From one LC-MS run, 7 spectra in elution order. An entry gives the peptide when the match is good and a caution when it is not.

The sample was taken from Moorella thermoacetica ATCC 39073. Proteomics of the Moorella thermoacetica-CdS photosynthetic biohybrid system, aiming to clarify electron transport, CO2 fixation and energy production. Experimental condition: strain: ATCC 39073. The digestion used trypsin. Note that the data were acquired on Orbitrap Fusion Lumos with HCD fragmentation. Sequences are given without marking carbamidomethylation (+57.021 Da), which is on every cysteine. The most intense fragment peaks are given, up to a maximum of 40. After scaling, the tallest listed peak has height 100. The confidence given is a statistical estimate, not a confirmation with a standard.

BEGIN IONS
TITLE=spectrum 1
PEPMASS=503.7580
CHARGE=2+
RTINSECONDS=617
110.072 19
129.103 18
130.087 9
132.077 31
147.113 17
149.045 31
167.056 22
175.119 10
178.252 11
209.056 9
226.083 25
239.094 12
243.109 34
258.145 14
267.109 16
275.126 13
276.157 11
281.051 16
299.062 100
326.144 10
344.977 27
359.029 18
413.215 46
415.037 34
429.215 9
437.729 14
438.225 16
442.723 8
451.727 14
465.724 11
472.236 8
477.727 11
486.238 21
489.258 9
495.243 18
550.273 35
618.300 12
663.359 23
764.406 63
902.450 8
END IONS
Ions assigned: 764.41 y6 | 413.22 y3 | 550.27 y4 | 243.11 b2 | 226.08 b2-NH3 | 663.36 y5 | 110.07 imm(H) | 129.10 y1-H2O | 495.24 prec-NH3(2+) | 147.11 y1 | 438.23 y7-NH3(2+) | 267.11 int(HE) | 258.15 y2-H2O | 437.73 y7-H2O(2+) | 275.13 int(HH) | 276.16 y2 | 326.14 b3-H2O | 130.09 y1-NH3 | 489.26 int(TLHH)
Possible peptides:
- NQTLHHEK (0.99)

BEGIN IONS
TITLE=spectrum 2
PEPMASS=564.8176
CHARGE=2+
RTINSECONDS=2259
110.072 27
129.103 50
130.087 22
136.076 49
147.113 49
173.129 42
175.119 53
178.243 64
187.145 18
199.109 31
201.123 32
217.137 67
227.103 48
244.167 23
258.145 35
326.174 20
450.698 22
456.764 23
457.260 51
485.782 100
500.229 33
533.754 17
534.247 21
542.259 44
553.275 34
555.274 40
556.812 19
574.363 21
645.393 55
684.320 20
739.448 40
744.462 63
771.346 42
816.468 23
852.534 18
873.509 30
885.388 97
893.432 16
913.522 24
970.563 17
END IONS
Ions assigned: 485.78 y10(2+) | 744.46 y8 | 645.39 y7 | 129.10 y1-H2O | 147.11 y1 | 555.27 b6 | 873.51 y9 | 130.09 y1-NH3 | 574.36 y6 | 326.17 int(PEV) | 970.56 y10
Possible peptides:
- ASPEVAAATALK (0.99)

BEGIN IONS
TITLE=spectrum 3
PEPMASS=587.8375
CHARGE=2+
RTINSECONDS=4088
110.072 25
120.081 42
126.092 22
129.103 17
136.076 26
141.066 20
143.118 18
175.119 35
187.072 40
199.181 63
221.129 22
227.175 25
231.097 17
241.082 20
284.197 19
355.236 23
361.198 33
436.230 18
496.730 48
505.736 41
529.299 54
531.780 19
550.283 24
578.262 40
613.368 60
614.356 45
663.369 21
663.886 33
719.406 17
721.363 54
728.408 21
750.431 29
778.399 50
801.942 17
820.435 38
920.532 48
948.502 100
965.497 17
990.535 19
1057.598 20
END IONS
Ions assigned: 948.50 y10 | 199.18 a2 | 778.40 y8 | 227.18 b2 | 550.28 y6 | 663.37 y7 | 284.20 b3 | 129.10 y1-H2O
Possible peptides:
- LLGIDIGTSGTK (0.90)

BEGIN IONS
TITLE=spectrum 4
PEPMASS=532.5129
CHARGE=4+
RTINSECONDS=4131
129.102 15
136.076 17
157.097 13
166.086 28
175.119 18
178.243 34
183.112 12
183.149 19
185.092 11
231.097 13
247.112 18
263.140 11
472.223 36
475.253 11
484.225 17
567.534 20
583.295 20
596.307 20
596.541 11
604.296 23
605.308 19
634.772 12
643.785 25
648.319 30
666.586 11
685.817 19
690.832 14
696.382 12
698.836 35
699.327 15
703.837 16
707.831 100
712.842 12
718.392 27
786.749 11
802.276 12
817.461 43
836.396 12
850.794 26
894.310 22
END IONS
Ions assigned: 707.83 y12(2+) | 698.84 y12-H2O(2+) | 596.31 b7-H2O | 136.08 imm(Y) | 129.10 y1-H2O | 699.33 y12-NH3(2+) | 157.10 a2 | 836.40 y15(2+) | 185.09 b2 | 475.25 y4
Possible peptides:
- SPATVGTVPIYQATVEAQEK + a calcium ion in place of two protons (+37.947 Da) (site open) (0.40)
- another sequence or form (0.60)

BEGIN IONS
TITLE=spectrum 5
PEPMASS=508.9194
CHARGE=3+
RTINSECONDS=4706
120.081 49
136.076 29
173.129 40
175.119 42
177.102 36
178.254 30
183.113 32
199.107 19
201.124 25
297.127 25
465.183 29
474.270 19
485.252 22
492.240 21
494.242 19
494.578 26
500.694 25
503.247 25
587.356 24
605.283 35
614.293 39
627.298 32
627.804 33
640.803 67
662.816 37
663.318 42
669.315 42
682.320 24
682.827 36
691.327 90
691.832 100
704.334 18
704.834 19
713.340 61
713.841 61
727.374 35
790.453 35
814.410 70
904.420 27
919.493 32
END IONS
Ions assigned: 713.84 y13(2+) M+1 | 713.34 y13(2+) | 663.32 y12(2+) M+1 | 175.12 y1 | 173.13 a2 | 662.82 y12(2+) | 627.80 y11(2+) M+1 | 183.11 b2-H2O | 627.30 y11(2+) | 201.12 b2 | 503.25 prec-NH3(3+) | 587.36 y5 | 474.27 y4 | 704.83 y13-NH3(2+) | 704.33 y13-H2O(2+)
Possible peptides:
- VTAPEGMTILEVAR + a calcium ion in place of two protons (+37.947 Da) (site open) (0.40)
- another sequence or form (0.60)

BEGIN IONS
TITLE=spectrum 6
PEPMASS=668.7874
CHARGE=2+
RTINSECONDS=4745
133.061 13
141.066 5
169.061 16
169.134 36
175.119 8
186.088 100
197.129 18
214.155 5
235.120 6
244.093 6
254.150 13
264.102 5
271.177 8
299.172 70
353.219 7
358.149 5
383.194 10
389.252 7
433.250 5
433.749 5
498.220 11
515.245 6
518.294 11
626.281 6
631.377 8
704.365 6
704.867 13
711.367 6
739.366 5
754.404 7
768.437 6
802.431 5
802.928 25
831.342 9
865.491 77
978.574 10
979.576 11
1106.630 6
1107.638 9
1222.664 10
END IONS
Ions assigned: 133.06 y1 | 831.34 b6 | 264.10 y2 | 358.15 b3
Possible peptides:
- YGHYYFIEMN (0.70)
- another sequence or form (0.30)

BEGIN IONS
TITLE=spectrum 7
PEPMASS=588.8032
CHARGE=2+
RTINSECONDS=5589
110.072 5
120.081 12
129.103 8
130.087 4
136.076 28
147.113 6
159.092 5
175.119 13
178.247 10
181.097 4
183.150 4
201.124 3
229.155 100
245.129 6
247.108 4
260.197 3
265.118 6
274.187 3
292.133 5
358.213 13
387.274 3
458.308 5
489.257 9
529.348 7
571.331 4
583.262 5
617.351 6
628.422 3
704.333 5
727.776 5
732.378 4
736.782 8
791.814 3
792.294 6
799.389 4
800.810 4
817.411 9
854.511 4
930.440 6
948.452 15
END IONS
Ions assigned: 229.16 y2 | 948.45 b8 | 358.21 int(PFL) | 120.08 imm(F) | 817.41 b7 | 489.26 int(PFLM) | 930.44 b8-H2O | 245.13 int(PF) | 704.33 b6 | 799.39 b7-H2O
Possible peptides:
- DTDKPFLMPI (0.60)
- another sequence or form (0.40)